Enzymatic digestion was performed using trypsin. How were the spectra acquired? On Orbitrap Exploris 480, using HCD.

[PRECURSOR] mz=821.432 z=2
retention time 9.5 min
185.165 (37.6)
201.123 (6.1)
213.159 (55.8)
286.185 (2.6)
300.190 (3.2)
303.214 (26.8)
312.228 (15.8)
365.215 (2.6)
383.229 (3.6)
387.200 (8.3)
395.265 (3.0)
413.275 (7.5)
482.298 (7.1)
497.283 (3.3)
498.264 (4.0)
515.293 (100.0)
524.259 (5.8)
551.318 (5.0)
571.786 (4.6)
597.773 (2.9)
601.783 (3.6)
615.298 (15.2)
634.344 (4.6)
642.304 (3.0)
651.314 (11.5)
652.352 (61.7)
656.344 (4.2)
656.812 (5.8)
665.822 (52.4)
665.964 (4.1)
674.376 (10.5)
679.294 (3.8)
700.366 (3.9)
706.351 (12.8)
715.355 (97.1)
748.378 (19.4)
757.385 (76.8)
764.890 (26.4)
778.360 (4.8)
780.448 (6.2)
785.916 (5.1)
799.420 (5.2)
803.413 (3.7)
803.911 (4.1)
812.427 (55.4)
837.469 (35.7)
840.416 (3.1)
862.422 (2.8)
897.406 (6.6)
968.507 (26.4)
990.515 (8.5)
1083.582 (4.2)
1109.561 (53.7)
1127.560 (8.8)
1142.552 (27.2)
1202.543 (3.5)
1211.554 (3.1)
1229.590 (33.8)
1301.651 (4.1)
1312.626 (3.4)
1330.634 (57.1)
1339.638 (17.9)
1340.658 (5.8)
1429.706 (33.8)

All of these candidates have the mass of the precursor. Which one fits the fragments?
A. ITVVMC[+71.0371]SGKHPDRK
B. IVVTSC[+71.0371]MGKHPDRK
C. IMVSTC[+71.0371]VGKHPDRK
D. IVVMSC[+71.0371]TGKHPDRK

B - IVVTSC[+71.0371]MGKHPDRK. How many b and y ions match? 14 for A, 23 for B, 11 for C and 17 for D.

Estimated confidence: good, 90%
Assignments:
  185.165 a2
  201.123 internal VT
  213.159 b2
  286.185 y2-NH3
  300.190 internal VVT
  303.214 y2
  312.228 b3
  395.265 b4-H2O
  413.275 b4
  482.298 b5-H2O
  497.283 y4-H2O
  498.264 y4-NH3
  515.293 y4
  571.786 y9(2+)
  615.298 y10(2+)
  634.344 y5-H2O
  652.352 y5
  656.344 b6-H2O
  656.812 y11-H2O(2+)
  665.822 y11(2+)
  706.351 y12-H2O(2+)
  715.355 y12(2+)
  748.378 b13(2+)
  764.890 y13(2+)
  780.448 y6
  812.427 parent-H2O(2+)
  837.469 y7
  862.422 b8
  968.507 y8
  990.515 b9
  1109.561 b10-H2O
  1127.560 b10
  1142.552 y9
  1229.590 y10
  1312.626 y11-H2O
  1330.634 y11
  1339.638 b12
  1429.706 y12